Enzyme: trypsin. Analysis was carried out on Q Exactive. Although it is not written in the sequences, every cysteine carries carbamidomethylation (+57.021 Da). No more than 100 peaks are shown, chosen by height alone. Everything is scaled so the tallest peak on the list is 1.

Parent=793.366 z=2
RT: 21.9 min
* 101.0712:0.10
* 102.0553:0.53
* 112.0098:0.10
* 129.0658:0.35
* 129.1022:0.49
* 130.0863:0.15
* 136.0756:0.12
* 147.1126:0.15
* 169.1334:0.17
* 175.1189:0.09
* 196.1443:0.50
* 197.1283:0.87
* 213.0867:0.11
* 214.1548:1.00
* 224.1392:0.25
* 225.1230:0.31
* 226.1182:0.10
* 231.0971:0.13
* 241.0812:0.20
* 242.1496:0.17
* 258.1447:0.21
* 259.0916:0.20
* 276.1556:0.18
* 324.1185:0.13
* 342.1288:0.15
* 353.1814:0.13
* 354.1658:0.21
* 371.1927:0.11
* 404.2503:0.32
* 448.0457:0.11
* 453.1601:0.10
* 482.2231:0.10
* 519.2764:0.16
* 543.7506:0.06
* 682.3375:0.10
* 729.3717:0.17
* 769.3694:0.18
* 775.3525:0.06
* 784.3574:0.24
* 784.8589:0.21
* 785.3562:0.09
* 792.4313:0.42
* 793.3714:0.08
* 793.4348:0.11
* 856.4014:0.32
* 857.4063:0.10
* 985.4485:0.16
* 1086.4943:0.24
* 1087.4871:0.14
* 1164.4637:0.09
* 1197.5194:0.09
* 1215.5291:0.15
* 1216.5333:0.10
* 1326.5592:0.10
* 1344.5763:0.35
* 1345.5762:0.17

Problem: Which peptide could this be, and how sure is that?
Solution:
#1 QIEETESSYDKEK	99%

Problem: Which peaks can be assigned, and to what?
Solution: y1 at 147.1126; y2 at 276.1556; y3 at 404.2503; y4 at 519.2764; y5 at 682.3375; y6 at 769.3694; y7 at 856.4014; y8 at 985.4485; y9 at 1086.4943; y9++ at 543.7506; y10 at 1215.5291; y11 at 1344.5763; b2 at 242.1496; b3 at 371.1927; y1-H2O at 129.1022; y1-NH3 at 130.0863; y2-H2O at 258.1447; y10-H2O at 1197.5194; y11-H2O at 1326.5592; b2-H2O at 224.1392; b2-NH3 at 225.1230; b3-H2O at 353.1814; b3-NH3 at 354.1658; b4-H2O at 482.2231; b10-H2O at 1164.4637; a1 at 101.0712; a2 at 214.1548; parent-H2O++ at 784.3574; internal-ET-H2O at 213.0867; internal-ET at 231.0971; internal-EE-H2O at 241.0812; internal-EE at 259.0916; internal-SSYD at 453.1601; immonium E at 102.0553; immonium Y at 136.0756; parent-H2O++ 13C at 784.8589; parent-H2O++ 13C2 at 785.3562; y7 13C at 857.4063; y10 13C at 1216.5333; y11 13C at 1345.5762

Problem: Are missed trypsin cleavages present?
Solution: The missed-cleavage count is 1, with no cut after K11.